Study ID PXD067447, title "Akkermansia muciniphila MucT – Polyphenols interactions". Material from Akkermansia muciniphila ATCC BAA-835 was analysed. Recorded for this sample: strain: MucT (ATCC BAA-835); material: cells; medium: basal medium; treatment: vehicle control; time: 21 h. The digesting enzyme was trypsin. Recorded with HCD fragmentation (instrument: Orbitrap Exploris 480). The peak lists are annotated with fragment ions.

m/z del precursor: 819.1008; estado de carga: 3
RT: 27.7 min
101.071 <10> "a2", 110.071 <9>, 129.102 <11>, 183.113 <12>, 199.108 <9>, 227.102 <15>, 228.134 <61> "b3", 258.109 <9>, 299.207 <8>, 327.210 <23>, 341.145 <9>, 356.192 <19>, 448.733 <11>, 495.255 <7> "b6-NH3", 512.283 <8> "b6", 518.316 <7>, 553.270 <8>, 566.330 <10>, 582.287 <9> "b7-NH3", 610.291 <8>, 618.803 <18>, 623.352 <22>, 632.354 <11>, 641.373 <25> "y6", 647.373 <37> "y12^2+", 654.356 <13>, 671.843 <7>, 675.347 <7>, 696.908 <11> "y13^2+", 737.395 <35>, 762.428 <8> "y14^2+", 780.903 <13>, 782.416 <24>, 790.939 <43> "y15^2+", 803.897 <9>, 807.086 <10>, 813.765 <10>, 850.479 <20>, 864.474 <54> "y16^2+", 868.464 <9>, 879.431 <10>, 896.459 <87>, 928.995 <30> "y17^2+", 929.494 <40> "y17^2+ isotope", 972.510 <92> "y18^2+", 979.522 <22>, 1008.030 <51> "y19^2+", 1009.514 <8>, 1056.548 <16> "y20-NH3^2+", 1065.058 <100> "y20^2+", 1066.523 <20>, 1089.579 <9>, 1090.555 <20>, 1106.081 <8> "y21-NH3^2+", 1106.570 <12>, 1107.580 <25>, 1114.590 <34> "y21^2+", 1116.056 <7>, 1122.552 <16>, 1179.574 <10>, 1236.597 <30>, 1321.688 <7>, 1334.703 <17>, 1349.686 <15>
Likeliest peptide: GAVVNASEFGMVPGVRKDQGPALR, 0.90
Modifications: none
Formula: C106H175N33O32S
Calculated monoisotopic mass: 2454.2802 Da
Precursor mass error: +0.2 ppm
Bonds covered: 11 of 23